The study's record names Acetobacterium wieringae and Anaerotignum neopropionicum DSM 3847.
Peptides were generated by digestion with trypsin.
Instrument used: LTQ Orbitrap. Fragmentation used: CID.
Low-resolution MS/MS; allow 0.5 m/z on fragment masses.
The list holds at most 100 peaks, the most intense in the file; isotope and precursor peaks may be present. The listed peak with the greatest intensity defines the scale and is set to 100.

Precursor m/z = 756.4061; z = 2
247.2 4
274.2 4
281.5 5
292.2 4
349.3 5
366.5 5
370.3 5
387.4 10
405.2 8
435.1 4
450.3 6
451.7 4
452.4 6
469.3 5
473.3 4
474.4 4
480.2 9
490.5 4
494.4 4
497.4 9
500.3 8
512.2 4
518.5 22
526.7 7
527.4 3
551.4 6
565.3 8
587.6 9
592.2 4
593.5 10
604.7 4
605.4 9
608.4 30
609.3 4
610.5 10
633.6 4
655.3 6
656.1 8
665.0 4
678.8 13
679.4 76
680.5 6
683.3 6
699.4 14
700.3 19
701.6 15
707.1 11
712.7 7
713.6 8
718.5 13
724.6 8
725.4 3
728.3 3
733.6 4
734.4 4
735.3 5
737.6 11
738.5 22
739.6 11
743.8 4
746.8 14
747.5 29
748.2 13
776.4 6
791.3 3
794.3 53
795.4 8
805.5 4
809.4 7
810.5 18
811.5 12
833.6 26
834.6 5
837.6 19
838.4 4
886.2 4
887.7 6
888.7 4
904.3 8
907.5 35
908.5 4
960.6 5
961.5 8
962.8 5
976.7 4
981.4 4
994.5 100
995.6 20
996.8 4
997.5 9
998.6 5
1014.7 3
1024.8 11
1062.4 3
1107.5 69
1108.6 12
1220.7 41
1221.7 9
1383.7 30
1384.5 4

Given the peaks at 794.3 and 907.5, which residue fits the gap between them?
The two peaks differ by 113.2; this matches leucine or isoleucine (L/I), residue mass 113.1.

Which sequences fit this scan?
* KYILSLDAGTTSSR (firm, 99%)

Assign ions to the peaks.
| m/z | ion |
|---|---|
| 274.2 | b2-H2O |
| 292.2 | b2 |
| 349.3 | y3 |
| 387.4 | b3-H2O |
| 405.2 | b3 |
| 450.3 | y4 |
| 490.5 | a4 |
| 500.3 | b4-H2O |
| 518.5 | b4 |
| 551.4 | y5 |
| 605.4 | b5 |
| 608.4 | y6 |
| 609.3 | y6 isotope |
| 679.4 | y7 |
| 680.5 | y7 isotope |
| 700.3 | b6-H2O |
| 718.5 | b6 |
| 747.5 | parent-H2O²⁺ |
| 776.4 | y8-H2O |
| 794.3 | y8 |
| 795.4 | y8 isotope |
| 833.6 | b7 |
| 834.6 | b7 isotope |
| 907.5 | y9 |
| 908.5 | y9 isotope |
| 961.5 | b9 |
| 994.5 | y10 |
| 995.6 | y10 isotope |
| 1107.5 | y11 |
| 1108.6 | y11 isotope |
| 1220.7 | y12 |
| 1221.7 | y12 isotope |
| 1383.7 | y13 |

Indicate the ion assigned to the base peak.
What appears at m/z 994.5 is y10, namely the last 10 residues (SLDAGTTSSR), charge 1+.